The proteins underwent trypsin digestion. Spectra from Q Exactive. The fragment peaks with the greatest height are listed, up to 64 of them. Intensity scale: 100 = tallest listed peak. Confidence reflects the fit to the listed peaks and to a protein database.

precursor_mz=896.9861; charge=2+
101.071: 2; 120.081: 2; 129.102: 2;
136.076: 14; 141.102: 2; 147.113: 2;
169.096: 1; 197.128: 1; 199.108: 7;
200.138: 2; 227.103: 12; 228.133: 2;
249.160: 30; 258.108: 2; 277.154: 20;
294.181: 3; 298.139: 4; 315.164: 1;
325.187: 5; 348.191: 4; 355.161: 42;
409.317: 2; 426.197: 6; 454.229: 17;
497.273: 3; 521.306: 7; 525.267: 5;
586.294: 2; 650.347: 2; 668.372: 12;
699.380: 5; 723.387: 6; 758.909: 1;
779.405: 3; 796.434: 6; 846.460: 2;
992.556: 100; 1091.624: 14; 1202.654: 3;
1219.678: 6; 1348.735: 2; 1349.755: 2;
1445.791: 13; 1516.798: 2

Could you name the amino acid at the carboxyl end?
Residue: lysine (K).

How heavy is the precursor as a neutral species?
Taking the proton mass 1.00728 off the m/z and then multiplying by 2 gives 1791.958 Da.

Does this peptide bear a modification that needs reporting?
Negative.

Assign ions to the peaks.
147.113 y1 +K
294.181 y2 +F
521.306 y5 +GGL
668.372 y6 +F
796.434 y7 +Q
992.556 y9 +PV
1091.624 y10 +V
1219.678 y11 +Q
1348.735 y12 +E
1445.791 y13 +P
723.387 y13^2
1516.798 y14 +A
758.909 y14^2
277.154 b2 +YI
348.191 b3 +A
129.102 y1-18
779.405 y7-17
1202.654 y11-17
249.160 a2
141.102 int(AP-28)
169.096 int(AP)
197.128 int(VP)
199.108 int(PE-28)
200.138 int(QV-28)
227.103 int(PE)
228.133 int(QV)
258.108 int(EQ)
298.139 int(APE)
325.187 int(QVP)
355.161 int(PEQ)
426.197 int(APEQ)
454.229 int(PEQV)
586.294 int(PVQFGG)
650.347 int(PEQVPV)
101.071 Q immonium
120.081 F immonium
136.076 Y immonium

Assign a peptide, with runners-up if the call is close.
YIAPEQVPVQFGGLFK, confident, 99%

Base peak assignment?
Ion: y9. m/z: 992.556. Corresponds to the last 9 residues (PVQFGGLFK), charge 1+.

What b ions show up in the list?
b2 and b3.

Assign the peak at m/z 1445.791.
m/z: 1445.791 | Ion: y13 | Description: the last 13 residues (PEQVPVQFGGLFK), charge 1+

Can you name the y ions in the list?
y1, y2, y5, y6, y7, y9, y10, y11, y12, y13 and y14.